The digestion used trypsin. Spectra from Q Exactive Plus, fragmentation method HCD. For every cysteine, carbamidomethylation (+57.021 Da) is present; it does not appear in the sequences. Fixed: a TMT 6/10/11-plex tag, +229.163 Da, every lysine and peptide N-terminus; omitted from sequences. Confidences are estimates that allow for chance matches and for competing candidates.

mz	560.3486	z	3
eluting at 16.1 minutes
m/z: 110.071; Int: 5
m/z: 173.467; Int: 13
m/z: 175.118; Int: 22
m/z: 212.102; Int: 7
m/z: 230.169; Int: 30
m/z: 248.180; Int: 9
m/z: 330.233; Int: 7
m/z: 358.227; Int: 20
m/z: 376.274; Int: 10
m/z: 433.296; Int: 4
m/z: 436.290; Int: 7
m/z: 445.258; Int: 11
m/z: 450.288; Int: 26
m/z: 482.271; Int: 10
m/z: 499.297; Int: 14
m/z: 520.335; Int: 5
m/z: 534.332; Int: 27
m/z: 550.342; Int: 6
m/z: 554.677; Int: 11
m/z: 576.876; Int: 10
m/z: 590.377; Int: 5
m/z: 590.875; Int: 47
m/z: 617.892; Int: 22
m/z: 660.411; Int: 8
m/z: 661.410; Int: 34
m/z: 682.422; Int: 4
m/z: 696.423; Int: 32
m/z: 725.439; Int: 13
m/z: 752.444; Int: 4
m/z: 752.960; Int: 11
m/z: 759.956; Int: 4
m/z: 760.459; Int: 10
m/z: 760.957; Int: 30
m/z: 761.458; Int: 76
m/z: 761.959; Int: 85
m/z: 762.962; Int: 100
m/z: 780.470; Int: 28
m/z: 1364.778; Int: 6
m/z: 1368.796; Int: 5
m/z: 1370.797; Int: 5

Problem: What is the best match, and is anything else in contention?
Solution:
#1 QSPKPAIPNIR | 0.99

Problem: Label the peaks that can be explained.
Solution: 175.12 = y1, 212.10 = internal PN, 230.17 = intact tag, 330.23 = a1, 358.23 = b1, 445.26 = b2, 450.29 = b4 2+, 482.27 = y4-NH3, 499.30 = y4, 534.33 = b6 2+, 554.68 = precursor-NH3 3+, 590.88 = b7 2+, 617.89 = y9 2+, 661.41 = y10 2+, 696.42 = b9 2+, 752.96 = b10 2+, 780.47 = y7